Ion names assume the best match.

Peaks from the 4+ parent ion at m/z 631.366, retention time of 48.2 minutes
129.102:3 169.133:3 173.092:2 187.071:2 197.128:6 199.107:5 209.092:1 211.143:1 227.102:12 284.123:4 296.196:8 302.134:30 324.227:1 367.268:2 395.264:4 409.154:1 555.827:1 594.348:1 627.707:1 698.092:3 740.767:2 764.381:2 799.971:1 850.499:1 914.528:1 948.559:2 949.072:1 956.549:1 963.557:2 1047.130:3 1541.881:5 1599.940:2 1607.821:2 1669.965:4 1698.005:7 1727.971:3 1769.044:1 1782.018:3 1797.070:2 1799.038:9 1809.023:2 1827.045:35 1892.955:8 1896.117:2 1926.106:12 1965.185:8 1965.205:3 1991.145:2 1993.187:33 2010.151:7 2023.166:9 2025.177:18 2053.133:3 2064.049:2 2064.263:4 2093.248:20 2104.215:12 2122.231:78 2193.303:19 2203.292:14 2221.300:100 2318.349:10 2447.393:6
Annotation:
m/z 302.134: y3
m/z 197.128: b2
m/z 296.196: b3
m/z 395.264: b4
m/z 1541.881: b14
m/z 1669.965: b15
m/z 1993.187: b18
m/z 698.092: b19³⁺
m/z 2221.300: b20
m/z 2318.349: b21
m/z 2447.393: b22
m/z 187.071: y2-H2O
m/z 284.123: y3-H2O
m/z 2203.292: b20-H2O
m/z 169.133: a2
m/z 367.268: a4
m/z 1965.185: a18
m/z 2193.303: a20
m/z 199.107: internal PE-CO
m/z 209.092: internal PE-H2O
m/z 211.143: internal PL
m/z 227.102: internal PE
m/z 324.227: internal PLL
Leading candidate: VPVVPEHGRKDTIIKPLLVEPEG
Estimated confidence: fairly high, 90%
Other candidates: none in contention
Calculated monoisotopic mass: 2521.4268 Da
Share of listed intensity explained: 51%
Protein match: Alpha-2-macroglobulin (A2M, Q7SIH1)
Location: 888-910
Stretches of unproven order: V1-P2, P5-I14, P16-L18

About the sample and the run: The sample originates from Bos taurus. Peptides analyzed as is, no protease digest.